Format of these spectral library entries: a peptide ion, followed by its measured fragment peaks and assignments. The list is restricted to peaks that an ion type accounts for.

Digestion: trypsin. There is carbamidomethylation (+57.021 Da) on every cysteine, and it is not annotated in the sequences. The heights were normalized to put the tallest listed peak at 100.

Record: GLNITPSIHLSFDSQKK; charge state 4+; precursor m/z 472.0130
143.122	100	a2
171.116	22	b2
267.139	17	b3-H2O
268.135	24	b3-NH3
275.217	29	y2
320.176	32	int SIH-H2O
338.183	36	int SIH
344.190	12	int SQK
350.132	22	int SFD
381.219	14	b4-NH3
386.242	17	y3-NH3
403.264	12	y3
435.240	51	int PSIH
437.170	14	int SFDS
451.265	17	int SIHL
490.301	39	y4
536.271	12	y9-H2O++
548.328	19	int PSIHL
587.303	19	y5-H2O
605.330	24	y5
693.877	31	y12++
744.395	10	y13++
752.387	19	y6
821.413	13	y7-H2O
839.422	54	y7
935.490	10	y8-NH3
952.510	29	y8
1089.542	33	y9
1202.610	12	y10
1289.699	17	y11
Match confidence: very high, 99%

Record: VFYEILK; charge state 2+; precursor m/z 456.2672
129.106	48	y1-H2O
130.091	24	y1-NH3
136.080	60	immonium Y
147.115	24	y1
219.156	100	a2
247.148	21	b2
260.200	54	y2
356.226	12	int EIL
373.279	33	y3
406.203	78	int YEI
440.183	57	int FYE
484.315	10	y4-H2O
502.330	30	y4
519.283	6	int YEIL
539.257	10	b4
553.279	9	int FYEI
634.335	7	b5-H2O
665.393	24	y5
812.454	38	y6
Match confidence: high, 90%
Lower-ranked matches: VFYELLK (very low, 10%)

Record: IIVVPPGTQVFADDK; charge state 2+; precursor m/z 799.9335
199.185	65	a2
227.180	100	b2
244.133	7	y2-H2O
262.141	10	y2
287.135	9	int GTQ
312.231	6	int IVV
326.248	35	b3
384.186	16	int PGTQ
448.201	9	y4
481.245	9	int PPGTQ
483.253	9	int PGTQV
587.783	7	y11++
595.286	10	y5
694.326	4	y6
822.387	4	y7
980.481	9	y9
1077.497	20	y10
1156.574	8	y11-H2O
1174.562	13	y11
Match confidence: very high, 99%